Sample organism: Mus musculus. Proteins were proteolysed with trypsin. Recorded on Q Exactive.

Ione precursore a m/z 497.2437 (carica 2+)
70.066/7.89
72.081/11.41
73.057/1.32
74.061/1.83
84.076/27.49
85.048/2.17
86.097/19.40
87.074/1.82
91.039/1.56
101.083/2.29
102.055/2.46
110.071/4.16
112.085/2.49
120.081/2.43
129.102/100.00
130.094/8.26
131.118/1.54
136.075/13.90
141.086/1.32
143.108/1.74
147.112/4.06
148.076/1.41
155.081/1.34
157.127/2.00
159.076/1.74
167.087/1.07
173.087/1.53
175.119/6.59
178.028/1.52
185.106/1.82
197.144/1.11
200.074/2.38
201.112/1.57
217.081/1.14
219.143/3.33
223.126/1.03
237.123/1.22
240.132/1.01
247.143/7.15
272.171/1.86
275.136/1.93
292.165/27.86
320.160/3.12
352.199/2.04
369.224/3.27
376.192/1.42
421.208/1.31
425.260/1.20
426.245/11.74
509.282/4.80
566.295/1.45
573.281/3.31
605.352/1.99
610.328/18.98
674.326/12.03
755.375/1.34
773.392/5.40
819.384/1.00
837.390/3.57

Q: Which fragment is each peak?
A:
imm(P)	70.066
imm(V)	72.081
imm(T)	74.061
a1	129.102
imm(Y)	136.075
int. GP	155.081
y1	175.119
y2	272.171
a2	292.165
b2	320.160
y3-NH3	352.199
y3	369.224
b3	421.208
y4	426.245
y5-CH4SO	509.282
y5	573.281
y6-CH4SO	610.328
y6	674.326
b7-CH4SO	755.375
y7-CH4SO	773.392
y7	837.390

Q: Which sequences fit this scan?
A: [Carbamidomethyl]-VYTM[Oxidation]GPPR
Match confidence: highly likely

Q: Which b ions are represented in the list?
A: b2 and b3.

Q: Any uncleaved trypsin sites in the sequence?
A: Missed sites: 0.

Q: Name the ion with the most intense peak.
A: Peak m/z 129.102 -> a1: the first residue (V), charge 1+, minus CO.